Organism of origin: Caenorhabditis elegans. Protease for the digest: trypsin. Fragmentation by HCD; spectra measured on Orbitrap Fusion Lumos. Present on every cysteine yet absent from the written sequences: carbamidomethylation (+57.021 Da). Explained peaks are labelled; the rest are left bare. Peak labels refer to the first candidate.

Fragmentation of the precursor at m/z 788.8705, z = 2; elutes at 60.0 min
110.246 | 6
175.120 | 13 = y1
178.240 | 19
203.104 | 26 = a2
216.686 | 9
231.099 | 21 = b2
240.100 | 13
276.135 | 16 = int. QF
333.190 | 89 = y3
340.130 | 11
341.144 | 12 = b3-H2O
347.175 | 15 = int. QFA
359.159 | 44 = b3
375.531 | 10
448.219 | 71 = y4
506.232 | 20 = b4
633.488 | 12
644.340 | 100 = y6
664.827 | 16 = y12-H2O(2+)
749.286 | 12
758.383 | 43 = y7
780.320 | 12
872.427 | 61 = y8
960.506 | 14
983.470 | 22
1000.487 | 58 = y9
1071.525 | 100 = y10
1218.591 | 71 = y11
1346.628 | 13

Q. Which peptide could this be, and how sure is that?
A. {"TEQFAQNNPVN(deam)GTR": "99%"}

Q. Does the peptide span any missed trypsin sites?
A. The peptide contains none.

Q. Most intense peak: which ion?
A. The ion at m/z 644.340 is y6, corresponding to the last 6 residues (PVNGTR), charge 1+.

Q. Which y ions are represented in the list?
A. y1, y3, y4, y6, y7, y8, y9, y10 and y11.